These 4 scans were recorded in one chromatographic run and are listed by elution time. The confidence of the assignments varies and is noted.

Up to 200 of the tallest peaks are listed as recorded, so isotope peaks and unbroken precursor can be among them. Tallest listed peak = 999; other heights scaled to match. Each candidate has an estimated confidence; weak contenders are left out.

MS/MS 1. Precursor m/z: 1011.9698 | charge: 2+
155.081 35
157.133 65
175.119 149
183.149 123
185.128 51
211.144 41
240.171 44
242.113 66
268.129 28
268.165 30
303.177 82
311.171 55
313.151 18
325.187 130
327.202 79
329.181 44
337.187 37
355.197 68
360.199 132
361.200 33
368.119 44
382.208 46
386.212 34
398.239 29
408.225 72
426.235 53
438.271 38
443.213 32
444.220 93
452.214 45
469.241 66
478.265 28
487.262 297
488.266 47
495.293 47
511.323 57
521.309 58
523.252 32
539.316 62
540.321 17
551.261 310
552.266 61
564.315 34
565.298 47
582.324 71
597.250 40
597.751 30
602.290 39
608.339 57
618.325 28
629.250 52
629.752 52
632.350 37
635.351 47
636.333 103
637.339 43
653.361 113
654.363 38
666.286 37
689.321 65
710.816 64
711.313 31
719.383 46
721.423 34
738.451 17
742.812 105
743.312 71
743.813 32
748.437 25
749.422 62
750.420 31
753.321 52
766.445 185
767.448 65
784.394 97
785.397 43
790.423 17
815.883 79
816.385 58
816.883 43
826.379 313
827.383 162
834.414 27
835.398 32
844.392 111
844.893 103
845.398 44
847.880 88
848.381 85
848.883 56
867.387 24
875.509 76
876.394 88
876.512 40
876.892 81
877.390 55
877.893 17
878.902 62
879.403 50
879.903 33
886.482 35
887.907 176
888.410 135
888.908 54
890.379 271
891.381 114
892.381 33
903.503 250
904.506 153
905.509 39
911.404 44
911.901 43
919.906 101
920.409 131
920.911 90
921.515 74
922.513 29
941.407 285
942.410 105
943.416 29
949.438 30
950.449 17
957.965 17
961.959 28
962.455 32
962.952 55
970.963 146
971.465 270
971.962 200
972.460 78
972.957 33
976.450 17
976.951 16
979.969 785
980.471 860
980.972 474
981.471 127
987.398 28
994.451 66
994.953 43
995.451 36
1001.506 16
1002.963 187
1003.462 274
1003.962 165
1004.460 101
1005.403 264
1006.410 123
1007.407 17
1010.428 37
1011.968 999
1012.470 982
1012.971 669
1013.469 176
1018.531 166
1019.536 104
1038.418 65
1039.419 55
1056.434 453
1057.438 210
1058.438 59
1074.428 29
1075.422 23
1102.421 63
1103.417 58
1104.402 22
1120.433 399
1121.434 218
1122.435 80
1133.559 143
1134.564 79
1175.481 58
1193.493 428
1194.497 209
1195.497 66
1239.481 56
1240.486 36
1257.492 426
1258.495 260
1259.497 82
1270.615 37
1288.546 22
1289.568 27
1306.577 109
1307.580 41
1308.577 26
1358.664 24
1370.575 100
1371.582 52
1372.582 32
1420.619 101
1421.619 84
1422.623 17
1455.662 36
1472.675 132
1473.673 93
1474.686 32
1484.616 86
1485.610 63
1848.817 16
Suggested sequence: ALSGPINIHN[+0.9840]DHSDTM[+15.9949]GAR [confident, 99%]
Elemental formula: C82H131N27O31S | Mass error: +1.3 ppm | Share of listed intensity explained: 86% | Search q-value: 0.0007 | Order not fixed by the main ion series: T15-M16, G17-A18
Peak assignments: 155.081 [GP internal], 157.133 [a2+], 175.119 [y1+], 183.149 [PI-CO internal], 185.128 [b2+], 211.144 [PI internal], 242.113 [SGP internal], 268.165 [GPI internal], 303.177 [y3+], 311.171 [b4-H2O+], 325.187 [PIN internal], 329.181 [b4+], 355.197 [LSGP internal], 368.119 [HN[+0.9840]D internal], 382.208 [GPIN internal], 386.212 [y4-CH4SO+], 398.239 [a5+], 408.225 [b5-H2O+], 426.235 [b5+], 438.271 [PINI internal], 487.262 [y5-CH4SO+], 488.266 [y5-CH4SO+ isotope], 511.323 [a6+], 521.309 [b6-H2O+], 539.316 [b6+], 540.321 [b6+ isotope], 551.261 [y5+], 552.266 [y5+ isotope], 597.250 [y11-CH4SO++], 597.751 [y11-CH4SO++ isotope], 602.290 [y6-CH4SO+], 629.250 [y11++], 629.752 [y11++ isotope], 635.351 [b7-H2O+], 636.333 [b7-NH3+], 637.339 [b7-NH3+ isotope], 653.361 [b7+], 654.363 [b7+ isotope], 666.286 [y6+], 689.321 [y7-CH4SO+], 710.816 [y13-CH4SO++], 711.313 [y13-CH4SO++ isotope], 738.451 [a8+], 742.812 [y13++], 743.312 [y13++ isotope], 743.813 [y13++ 2nd isotope], 748.437 [b8-H2O+], 749.422 [b8-NH3+], 750.420 [b8-NH3+ isotope], 753.321 [y7+], 766.445 [b8+], 767.448 [b8+ isotope], 815.883 [y15-CH4SO++], 816.385 [y15-CH4SO++ isotope], 816.883 [y15-CH4SO++ 2nd isotope], 826.379 [y8-CH4SO+], 827.383 [y8-CH4SO+ isotope], 844.392 [y16-CH4SO++], 844.893 [y16-CH4SO++ isotope], 845.398 [y16-CH4SO++ 2nd isotope], 847.880 [y15++], 848.381 [y15++ isotope], 848.883 [y15++ 2nd isotope], 867.387 [y16-H2O++], 875.509 [a9+], 876.394 [y16++], 876.512 [a9+ isotope], 876.892 [y16++ isotope], 877.390 [y16++ 2nd isotope], 877.893 [y16++ 3rd isotope], 886.482 [b9-NH3+], 887.907 [y17-CH4SO++], 888.410 [y17-CH4SO++ isotope], 888.908 [y17-CH4SO++ 2nd isotope], 890.379 [y8+], 891.381 [y8+ isotope], 892.381 [y8+ 2nd isotope], 903.503 [b9+], 904.506 [b9+ isotope], 905.509 [b9+ 2nd isotope], 919.906 [y17++], 920.409 [y17++ isotope], 920.911 [y17++ 2nd isotope], 941.407 [y9-CH4SO+], 942.410 [y9-CH4SO+ isotope], 943.416 [y9-CH4SO+ 2nd isotope], 976.450 [y18++], 976.951 [y18++ isotope], 979.969 [precursor-CH4SO++], 980.471 [precursor-CH4SO++ isotope], 980.972 [precursor-CH4SO++ 2nd isotope], 981.471 [precursor-CH4SO++ 3rd isotope], 987.398 [y9-H2O+], 1001.506 [b10-NH3+], 1002.963 [precursor-H2O++], 1003.462 [precursor-NH3++], 1003.962 [precursor-NH3++ isotope], 1004.460 [precursor-NH3++ 2nd isotope], 1005.403 [y9+], 1006.410 [y9+ isotope], 1007.407 [y9+ 2nd isotope], 1011.968 [precursor++], 1012.470 [precursor++ isotope], 1012.971 [precursor++ 2nd isotope], 1013.469 [precursor++ 3rd isotope], 1018.531 [b10+], 1019.536 [b10+ isotope], 1056.434 [y10-CH4SO+], 1057.438 [y10-CH4SO+ isotope], 1058.438 [y10-CH4SO+ 2nd isotope], 1102.421 [y10-H2O+], 1103.417 [y10-H2O+ isotope], 1120.433 [y10+], 1121.434 [y10+ isotope], 1122.435 [y10+ 2nd isotope], 1133.559 [b11+], 1134.564 [b11+ isotope], 1193.493 [y11-CH4SO+], 1194.497 [y11-CH4SO+ isotope], 1195.497 [y11-CH4SO+ 2nd isotope], 1239.481 [y11-H2O+], 1240.486 [y11-H2O+ isotope], 1257.492 [y11+], 1258.495 [y11+ isotope], 1259.497 [y11+ 2nd isotope], 1270.615 [b12+], 1306.577 [y12-CH4SO+], 1307.580 [y12-CH4SO+ isotope], 1308.577 [y12-CH4SO+ 2nd isotope], 1370.575 [y12+], 1371.582 [y12+ isotope], 1372.582 [y12+ 2nd isotope], 1420.619 [y13-CH4SO+], 1421.619 [y13-CH4SO+ isotope], 1422.623 [y13-CH4SO+ 2nd isotope], 1455.662 [b14-NH3+], 1472.675 [b14+], 1473.673 [b14+ isotope], 1474.686 [b14+ 2nd isotope], 1484.616 [y13+], 1485.610 [y13+ isotope], 1848.817 [b18+]

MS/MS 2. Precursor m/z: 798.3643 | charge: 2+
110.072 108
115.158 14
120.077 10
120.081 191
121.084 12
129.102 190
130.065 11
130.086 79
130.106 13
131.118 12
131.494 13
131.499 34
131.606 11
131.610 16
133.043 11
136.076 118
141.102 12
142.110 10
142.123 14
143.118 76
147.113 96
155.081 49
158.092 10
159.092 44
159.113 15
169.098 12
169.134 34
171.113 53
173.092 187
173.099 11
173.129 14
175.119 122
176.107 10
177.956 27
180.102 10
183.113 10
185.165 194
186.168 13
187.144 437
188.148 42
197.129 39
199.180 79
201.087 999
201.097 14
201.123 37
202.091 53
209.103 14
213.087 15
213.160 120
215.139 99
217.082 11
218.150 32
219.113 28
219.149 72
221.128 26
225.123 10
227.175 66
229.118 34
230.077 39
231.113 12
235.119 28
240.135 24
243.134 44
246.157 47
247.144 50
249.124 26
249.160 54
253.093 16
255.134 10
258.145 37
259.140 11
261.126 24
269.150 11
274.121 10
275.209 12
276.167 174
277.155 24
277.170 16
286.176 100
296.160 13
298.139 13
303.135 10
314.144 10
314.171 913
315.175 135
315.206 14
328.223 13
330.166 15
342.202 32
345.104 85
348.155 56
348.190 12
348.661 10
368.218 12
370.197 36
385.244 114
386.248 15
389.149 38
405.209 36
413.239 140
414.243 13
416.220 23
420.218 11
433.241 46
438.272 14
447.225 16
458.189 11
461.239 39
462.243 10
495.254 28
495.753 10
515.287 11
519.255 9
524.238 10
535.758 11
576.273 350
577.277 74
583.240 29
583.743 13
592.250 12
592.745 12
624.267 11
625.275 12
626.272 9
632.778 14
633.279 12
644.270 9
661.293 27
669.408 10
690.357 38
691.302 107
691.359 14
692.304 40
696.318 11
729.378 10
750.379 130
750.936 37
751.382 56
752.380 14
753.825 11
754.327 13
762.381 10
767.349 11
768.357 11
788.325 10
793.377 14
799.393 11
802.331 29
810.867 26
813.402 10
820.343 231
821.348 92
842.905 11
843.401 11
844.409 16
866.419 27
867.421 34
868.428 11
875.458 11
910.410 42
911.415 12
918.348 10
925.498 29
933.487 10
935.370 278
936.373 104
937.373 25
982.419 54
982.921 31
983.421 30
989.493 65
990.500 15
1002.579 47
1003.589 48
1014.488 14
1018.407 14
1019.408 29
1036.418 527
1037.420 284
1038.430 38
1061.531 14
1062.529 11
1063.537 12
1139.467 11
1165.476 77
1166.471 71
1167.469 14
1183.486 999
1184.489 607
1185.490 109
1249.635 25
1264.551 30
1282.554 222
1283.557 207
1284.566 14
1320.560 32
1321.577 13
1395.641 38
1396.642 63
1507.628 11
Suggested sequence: AELVFTDEN[+0.9840]GNETR [confident, 99%]
Elemental formula: C66H102N18O28 | Mass error: +1.8 ppm | Share of listed intensity explained: 69% | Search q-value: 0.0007 | Order not fixed by the main ion series: A1-E2
Peak assignments: 120.081 [immonium F], 121.084 [immonium F isotope], 158.092 [y1-NH3+], 173.092 [a2+], 175.119 [y1+], 185.165 [LV-CO internal], 186.168 [LV-CO internal isotope], 201.087 [b2+], 202.091 [b2+ isotope], 213.160 [LV internal], 215.139 [EL-CO internal], 217.082 [TD internal], 219.149 [VF-CO internal], 221.128 [FT-CO internal], 225.123 [EL-H2O internal], 231.113 [FT-H2O internal], 243.134 [EL internal], 247.144 [VF internal], 249.124 [FT internal], 259.140 [y2-NH3+], 276.167 [y2+], 277.170 [y2+ isotope], 286.176 [a3+], 296.160 [b3-H2O+], 314.171 [b3+], 315.175 [b3+ isotope], 342.202 [ELV internal], 348.190 [VFT internal], 385.244 [a4+], 386.248 [a4+ isotope], 405.209 [y3+], 413.239 [b4+], 414.243 [b4+ isotope], 519.255 [y4+], 576.273 [y5+], 577.277 [y5+ isotope], 583.240 [y10-H2O++], 583.743 [y10-H2O++ isotope], 592.250 [y10++], 632.778 [y11-H2O++], 633.279 [y11-H2O++ isotope], 691.302 [y6+], 692.304 [y6+ isotope], 754.327 [y13-NH3++], 802.331 [y7-H2O+], 820.343 [y7+], 821.348 [y7+ isotope], 918.348 [y8-NH3+], 935.370 [y8+], 936.373 [y8+ isotope], 937.373 [y8+ 2nd isotope], 1018.407 [y9-H2O+], 1036.418 [y9+], 1037.420 [y9+ isotope], 1038.430 [y9+ 2nd isotope], 1165.476 [y10-H2O+], 1166.471 [y10-H2O+ isotope], 1167.469 [y10-H2O+ 2nd isotope], 1183.486 [y10+], 1184.489 [y10+ isotope], 1185.490 [y10+ 2nd isotope], 1264.551 [y11-H2O+], 1282.554 [y11+], 1283.557 [y11+ isotope], 1284.566 [y11+ 2nd isotope], 1320.560 [b12+], 1395.641 [y12+], 1396.642 [y12+ isotope]

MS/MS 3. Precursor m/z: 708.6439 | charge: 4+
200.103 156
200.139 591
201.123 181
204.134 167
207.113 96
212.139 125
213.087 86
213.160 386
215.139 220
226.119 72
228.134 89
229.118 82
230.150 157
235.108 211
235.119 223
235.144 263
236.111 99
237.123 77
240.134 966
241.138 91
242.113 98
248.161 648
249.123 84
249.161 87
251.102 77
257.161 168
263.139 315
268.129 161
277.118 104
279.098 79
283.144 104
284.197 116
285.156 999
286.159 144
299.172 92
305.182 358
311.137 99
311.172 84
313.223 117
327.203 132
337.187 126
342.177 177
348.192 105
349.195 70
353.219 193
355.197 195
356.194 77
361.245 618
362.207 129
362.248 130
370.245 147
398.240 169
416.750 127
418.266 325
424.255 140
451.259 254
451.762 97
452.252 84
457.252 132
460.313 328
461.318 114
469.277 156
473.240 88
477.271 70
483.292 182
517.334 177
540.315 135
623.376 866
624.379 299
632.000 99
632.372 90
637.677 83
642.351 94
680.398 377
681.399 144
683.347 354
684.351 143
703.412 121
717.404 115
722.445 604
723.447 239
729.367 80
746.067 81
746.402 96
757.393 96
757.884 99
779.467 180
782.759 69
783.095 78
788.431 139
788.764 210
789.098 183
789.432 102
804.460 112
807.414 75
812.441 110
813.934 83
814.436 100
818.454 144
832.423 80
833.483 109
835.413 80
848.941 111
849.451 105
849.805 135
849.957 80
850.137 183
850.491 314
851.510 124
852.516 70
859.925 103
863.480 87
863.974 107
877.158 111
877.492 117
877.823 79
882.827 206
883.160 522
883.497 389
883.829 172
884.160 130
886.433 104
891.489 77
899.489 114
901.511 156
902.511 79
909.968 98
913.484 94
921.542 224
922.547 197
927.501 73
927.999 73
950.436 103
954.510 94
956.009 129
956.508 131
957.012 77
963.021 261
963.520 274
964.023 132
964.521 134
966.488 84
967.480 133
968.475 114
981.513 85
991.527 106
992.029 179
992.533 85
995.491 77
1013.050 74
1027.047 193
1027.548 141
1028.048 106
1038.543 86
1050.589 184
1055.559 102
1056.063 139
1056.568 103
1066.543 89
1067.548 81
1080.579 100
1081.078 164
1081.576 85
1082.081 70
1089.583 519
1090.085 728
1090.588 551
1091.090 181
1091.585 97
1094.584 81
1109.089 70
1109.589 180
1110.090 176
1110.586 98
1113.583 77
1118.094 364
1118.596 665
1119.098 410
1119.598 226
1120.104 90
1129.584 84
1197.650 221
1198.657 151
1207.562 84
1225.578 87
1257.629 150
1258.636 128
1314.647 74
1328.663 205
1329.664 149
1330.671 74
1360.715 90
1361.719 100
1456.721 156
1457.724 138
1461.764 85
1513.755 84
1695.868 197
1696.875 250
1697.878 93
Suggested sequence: GQVLAK[+57.0215]PGSIKPHTYFEAQVYVLTK [doubtful, 30%]; or GQVLAKPGSIK[+57.0215]PHTYFEAQVYVLTK [doubtful, 30%]; or GQVLAKPGSIKPH[+57.0215]TYFEAQVYVLTK [doubtful, 10%]
The doubt is over which residue is modified.
Peak assignments (first sequence): 230.150 [y2-H2O+], 242.113 [PGS internal], 248.161 [y2+], 257.161 [a3+], 268.129 [b3-NH3+], 284.197 [VLA internal], 285.156 [b3+], 286.159 [b3+ isotope], 299.172 [AQV internal], 355.197 [PGSI internal], 361.245 [y3+], 362.207 [VYV internal], 362.248 [y3+ isotope], 370.245 [a4+], 398.240 [b4+], 416.750 [y7-H2O++], 452.252 [b5-NH3+], 460.313 [y4+], 461.318 [y4+ isotope], 469.277 [b5+], 477.271 [YVLT internal], 483.292 [PGSIK internal], 623.376 [y5+], 624.379 [y5+ isotope], 637.677 [b17+++], 722.445 [y6+], 723.447 [y6+ isotope], 788.431 [y20+++], 788.764 [y20+++ isotope], 789.098 [y20+++ 2nd isotope], 789.432 [y20+++ 3rd isotope], 833.483 [y7-NH3+], 849.805 [y22+++], 850.137 [y22+++ isotope], 882.827 [y23+++], 883.160 [y23+++ isotope], 883.497 [y23+++ 2nd isotope], 883.829 [y23+++ 3rd isotope], 891.489 [b16++], 921.542 [y8+], 922.547 [y8+ isotope], 956.009 [b17++], 956.508 [b17++ isotope], 957.012 [b17++ 2nd isotope], 991.527 [b18++], 992.029 [b18++ isotope], 992.533 [b18++ 2nd isotope], 1050.589 [y9+], 1055.559 [b19++], 1056.063 [b19++ isotope], 1056.568 [b19++ 2nd isotope], 1080.579 [y19-H2O++], 1081.078 [y19-NH3++], 1081.576 [y19-NH3++ isotope], 1082.081 [y19-NH3++ 2nd isotope], 1089.583 [y19++], 1090.085 [y19++ isotope], 1090.588 [y19++ 2nd isotope], 1091.090 [y19++ 3rd isotope], 1197.650 [y10+], 1198.657 [y10+ isotope], 1360.715 [y11+], 1361.719 [y11+ isotope], 1461.764 [y12+], 1695.868 [y14+], 1696.875 [y14+ isotope], 1697.878 [y14+ 2nd isotope]

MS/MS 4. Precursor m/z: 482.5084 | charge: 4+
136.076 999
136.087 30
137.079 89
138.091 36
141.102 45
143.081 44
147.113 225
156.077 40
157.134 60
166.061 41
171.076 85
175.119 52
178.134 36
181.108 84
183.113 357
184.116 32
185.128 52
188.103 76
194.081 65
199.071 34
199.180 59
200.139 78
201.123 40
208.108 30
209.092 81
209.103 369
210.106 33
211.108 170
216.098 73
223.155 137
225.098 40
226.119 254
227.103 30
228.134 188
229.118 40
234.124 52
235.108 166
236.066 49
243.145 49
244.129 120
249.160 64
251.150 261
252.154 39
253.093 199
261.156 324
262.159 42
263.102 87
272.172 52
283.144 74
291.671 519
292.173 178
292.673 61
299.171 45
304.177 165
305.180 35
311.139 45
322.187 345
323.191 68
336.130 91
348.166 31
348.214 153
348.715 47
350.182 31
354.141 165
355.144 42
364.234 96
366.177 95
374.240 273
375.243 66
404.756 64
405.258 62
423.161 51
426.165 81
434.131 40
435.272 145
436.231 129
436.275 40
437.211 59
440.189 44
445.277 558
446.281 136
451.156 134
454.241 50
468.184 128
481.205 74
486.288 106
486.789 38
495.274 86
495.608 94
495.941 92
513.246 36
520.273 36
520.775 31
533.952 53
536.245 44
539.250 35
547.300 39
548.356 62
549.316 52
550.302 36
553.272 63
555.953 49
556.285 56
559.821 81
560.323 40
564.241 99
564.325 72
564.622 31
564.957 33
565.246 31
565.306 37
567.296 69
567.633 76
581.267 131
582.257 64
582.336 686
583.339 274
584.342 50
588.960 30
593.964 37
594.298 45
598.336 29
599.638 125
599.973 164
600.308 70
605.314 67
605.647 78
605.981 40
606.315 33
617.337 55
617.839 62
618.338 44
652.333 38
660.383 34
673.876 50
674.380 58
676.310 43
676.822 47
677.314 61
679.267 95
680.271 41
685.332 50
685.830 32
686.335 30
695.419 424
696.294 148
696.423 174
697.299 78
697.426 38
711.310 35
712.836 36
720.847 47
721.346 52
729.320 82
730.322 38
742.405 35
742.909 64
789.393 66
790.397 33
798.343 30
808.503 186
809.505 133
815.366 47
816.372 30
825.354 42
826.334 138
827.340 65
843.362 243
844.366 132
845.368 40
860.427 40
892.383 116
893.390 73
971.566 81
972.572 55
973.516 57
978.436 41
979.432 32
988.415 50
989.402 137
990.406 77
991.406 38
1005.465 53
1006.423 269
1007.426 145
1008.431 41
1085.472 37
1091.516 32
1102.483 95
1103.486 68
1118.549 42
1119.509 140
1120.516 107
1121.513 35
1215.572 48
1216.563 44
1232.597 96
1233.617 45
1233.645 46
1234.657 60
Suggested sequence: no peptide assigned

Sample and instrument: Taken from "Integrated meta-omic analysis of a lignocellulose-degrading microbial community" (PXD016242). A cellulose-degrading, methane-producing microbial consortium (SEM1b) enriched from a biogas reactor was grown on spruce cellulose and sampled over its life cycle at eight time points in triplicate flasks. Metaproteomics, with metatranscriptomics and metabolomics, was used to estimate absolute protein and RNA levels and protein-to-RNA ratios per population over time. The sample: organism: SEM1b microbial consortium (Ruminiclostridium thermocellum, Coprothermobacter proteolyticus, Methanothermobacter thermautotrophicus and others); material: cells from culture; medium: spruce cellulose medium; time: 23 h. Cleaved with trypsin. The spectra come from Q Exactive, and fragmentation was by HCD.